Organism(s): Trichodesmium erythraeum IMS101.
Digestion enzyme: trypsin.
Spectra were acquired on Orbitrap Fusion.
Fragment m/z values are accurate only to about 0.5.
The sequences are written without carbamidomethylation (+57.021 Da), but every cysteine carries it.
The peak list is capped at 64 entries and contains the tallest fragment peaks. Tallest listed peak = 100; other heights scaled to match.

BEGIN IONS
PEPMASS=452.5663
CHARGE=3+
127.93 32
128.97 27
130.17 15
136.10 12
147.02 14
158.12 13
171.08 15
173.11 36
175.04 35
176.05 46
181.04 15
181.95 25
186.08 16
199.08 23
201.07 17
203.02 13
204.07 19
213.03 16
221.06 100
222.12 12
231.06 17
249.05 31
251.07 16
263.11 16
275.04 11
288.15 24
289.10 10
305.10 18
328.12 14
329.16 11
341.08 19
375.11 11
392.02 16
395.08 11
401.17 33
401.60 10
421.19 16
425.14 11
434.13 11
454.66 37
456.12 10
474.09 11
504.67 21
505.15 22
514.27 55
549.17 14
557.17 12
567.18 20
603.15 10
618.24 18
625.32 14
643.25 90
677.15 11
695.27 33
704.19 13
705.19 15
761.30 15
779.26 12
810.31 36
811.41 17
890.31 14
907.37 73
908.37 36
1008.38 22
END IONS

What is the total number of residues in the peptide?
Its length is 12 residues.

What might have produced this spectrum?
VTFTPDKDFTGK
Probability correct: 99%
Other candidates: none in contention

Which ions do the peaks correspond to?
147.02	y1
173.11	a2
186.08	y2-H2O
201.07	b2
204.07	y2
305.10	y3
395.08	b7^2
421.19	a4
434.13	y4-H2O
454.66	y8^2
505.15	y9^2
549.17	y5-H2O
567.18	y5
643.25	b6-H2O
695.27	y6
810.31	y7
811.41	y7+i
890.31	y8-NH3
907.37	y8
908.37	y8+i
1008.38	y9

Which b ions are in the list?
b2 and b7.

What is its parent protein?
Integrin, beta chain-like (Tery_1890, Q114C8), residues 399 to 410.

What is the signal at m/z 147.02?
What appears at m/z 147.02 is y1, namely the last residue (K), charge 1+.